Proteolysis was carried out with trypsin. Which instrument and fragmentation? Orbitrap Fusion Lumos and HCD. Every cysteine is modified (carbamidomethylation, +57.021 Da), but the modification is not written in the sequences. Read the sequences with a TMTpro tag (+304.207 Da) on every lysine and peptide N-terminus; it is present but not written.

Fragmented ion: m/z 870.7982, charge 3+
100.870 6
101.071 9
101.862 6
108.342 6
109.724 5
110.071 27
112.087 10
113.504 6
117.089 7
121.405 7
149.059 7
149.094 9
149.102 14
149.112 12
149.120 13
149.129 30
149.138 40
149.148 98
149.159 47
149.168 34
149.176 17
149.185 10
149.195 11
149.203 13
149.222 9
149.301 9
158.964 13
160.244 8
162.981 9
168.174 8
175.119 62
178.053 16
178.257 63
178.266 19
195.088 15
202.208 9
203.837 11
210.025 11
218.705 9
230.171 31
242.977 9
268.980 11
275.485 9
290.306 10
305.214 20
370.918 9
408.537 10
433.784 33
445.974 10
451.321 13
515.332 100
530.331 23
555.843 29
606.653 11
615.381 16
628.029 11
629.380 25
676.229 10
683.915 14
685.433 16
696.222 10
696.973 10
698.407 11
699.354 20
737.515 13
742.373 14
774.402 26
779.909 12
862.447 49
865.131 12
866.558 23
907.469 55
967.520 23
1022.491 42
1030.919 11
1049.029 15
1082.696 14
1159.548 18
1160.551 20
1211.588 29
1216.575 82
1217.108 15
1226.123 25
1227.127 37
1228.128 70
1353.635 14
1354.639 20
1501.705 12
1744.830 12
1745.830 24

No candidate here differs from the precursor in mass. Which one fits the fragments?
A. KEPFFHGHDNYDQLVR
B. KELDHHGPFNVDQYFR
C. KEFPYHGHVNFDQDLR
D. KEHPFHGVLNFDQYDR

(A)
Count the b and y ions that match: 13 for A, 5 for B, 6 for C and 5 for D.

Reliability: 99%
Fragment matches:
101.07: immonium Q
110.07: immonium H
112.09: immonium R-NH3
175.12: y1
305.21: whole tag
433.78: b2²⁺
515.33: y4
555.84: b4²⁺
629.38: b5²⁺
737.52: b1
865.13: prec-NH3³⁺
866.56: b2
907.47: y7
1022.49: y8
1159.55: y9
1160.55: y9 isotope
1216.58: y10
1353.64: y11
1354.64: y11 isotope
1744.83: y14
1745.83: y14 isotope